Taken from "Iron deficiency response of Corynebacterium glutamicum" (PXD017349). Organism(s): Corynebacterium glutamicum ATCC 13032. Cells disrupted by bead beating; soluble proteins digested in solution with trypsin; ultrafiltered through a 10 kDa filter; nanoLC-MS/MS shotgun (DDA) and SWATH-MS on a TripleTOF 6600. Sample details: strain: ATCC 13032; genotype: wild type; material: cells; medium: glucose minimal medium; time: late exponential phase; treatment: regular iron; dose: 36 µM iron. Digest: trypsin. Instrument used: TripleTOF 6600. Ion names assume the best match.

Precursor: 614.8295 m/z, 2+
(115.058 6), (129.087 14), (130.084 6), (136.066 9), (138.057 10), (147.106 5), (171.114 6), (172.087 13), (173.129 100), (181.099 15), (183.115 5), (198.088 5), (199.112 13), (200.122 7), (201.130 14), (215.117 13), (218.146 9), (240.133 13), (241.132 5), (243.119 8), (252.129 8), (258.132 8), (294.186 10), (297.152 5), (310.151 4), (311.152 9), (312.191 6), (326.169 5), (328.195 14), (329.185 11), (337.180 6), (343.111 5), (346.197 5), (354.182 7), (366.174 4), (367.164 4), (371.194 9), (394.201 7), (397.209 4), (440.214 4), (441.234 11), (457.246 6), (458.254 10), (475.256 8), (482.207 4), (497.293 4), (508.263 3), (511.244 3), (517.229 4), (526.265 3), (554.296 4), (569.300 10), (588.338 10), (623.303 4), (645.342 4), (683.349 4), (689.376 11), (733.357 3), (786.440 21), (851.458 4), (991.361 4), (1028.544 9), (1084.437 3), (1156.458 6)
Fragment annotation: y2 at 218.146, y4 at 475.256, y5 at 588.338, y6 at 689.376, y7 at 786.440, y11 at 1028.544, y1-NH3 at 130.084, y3-NH3 at 329.185, y4-H2O at 457.246, b2-H2O at 183.115, b3-H2O at 240.133, b4-H2O at 297.152, b5-H2O at 354.182, a2 at 173.129, int. PTL at 312.191, int. LEQ at 371.194, int. PTLE at 441.234, int. PTLEQ at 569.300
Match: SLGGGAPTLEQAK [0.99]
Error: -1.2 ppm | Explained intensity: 46% | From protein: 1-acyl-sn-glycerol-3-phosphate acyltransferase (Cgl2892, Q8NLP7) | Protein's organism: Corynebacterium glutamicum | Measured neutral mass: 1227.644 Da | Order taken from the database: S1-L2, G3-A6, E10-Q11, A12-K13